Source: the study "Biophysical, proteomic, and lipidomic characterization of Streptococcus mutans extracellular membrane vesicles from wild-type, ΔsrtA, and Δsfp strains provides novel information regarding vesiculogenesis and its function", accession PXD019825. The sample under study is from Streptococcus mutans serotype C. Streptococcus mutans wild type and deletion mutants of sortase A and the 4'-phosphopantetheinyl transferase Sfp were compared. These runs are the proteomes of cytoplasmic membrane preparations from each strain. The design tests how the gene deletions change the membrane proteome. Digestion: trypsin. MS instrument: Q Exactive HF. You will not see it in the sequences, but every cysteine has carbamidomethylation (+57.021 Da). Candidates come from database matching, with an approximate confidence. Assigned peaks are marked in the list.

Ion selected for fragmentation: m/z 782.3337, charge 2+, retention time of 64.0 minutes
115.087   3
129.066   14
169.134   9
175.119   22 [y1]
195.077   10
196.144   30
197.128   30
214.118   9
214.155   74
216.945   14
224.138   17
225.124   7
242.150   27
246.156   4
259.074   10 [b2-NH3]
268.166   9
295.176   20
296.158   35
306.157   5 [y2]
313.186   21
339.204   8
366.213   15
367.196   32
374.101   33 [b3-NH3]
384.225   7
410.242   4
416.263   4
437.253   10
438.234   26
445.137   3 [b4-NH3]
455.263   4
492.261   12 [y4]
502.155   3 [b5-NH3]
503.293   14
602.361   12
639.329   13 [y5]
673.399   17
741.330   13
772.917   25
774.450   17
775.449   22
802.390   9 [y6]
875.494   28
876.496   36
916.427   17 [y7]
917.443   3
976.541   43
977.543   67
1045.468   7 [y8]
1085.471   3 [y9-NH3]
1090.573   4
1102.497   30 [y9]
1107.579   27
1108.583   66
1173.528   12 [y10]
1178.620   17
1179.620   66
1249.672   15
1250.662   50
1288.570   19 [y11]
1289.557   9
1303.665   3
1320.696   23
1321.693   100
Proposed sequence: QM(+15.99)DAGENYFSVMR
Confidence: 99%
Modified residues: oxidation on M2 | Theoretical neutral mass: 1562.6494 Da | Backbone bonds with an ion: 10 of 12 | Source protein: Zinc ABC transporter substrate-binding protein AdcA (IGS65_001820, A0AAX1K462) | Residues: 288-300 | Organism: Streptococcus mutans | Precursor neutral mass: 1562.653 Da
Probable second peptide in the scan: QIAAAMTTTAVSGLAR, charge 2, m/z 781.42; its peaks: b2 242.150, y2 246.156, b3 313.186, b4 384.225, y4 416.263, b5 455.263, y5 503.293, y6 602.361, y7 673.399, y8 774.450, y9 875.494, y10 976.541, y11 1107.579, y12 1178.620, y14 1320.696